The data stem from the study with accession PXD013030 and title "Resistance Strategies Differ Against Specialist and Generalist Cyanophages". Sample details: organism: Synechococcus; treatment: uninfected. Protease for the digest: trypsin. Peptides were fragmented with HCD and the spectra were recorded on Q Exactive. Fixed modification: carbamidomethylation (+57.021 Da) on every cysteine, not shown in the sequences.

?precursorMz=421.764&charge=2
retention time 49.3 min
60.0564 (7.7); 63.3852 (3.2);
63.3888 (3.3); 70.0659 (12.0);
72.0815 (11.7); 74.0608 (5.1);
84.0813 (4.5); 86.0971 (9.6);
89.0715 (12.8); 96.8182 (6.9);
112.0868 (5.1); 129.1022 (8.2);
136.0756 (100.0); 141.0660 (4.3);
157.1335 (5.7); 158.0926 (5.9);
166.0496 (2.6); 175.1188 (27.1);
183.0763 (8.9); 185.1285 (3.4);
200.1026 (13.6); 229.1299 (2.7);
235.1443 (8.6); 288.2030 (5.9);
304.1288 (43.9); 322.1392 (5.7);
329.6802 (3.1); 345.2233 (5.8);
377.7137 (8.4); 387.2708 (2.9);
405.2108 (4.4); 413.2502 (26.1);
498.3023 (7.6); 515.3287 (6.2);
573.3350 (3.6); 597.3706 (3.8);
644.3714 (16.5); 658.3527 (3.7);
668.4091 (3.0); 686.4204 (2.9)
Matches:
1) RLVEVAR, 0.99
Modified residues: none
Chemical formula: C36H67N13O10
Calculated monoisotopic mass: 841.5134 Da
Measured neutral mass: 841.513 Da
Peaks accounted for: immonium V (72.08) | immonium L/I (86.10) | immonium R-NH3 (112.09) | y1-NH3 (158.09) | y1 (175.12) | y2-NH3 (229.13) | y3 (345.22) | prec-NH3++ (413.25) | b4 (498.30) | y5 (573.34) | b5 (597.37) | b6 (668.41) | y6 (686.42)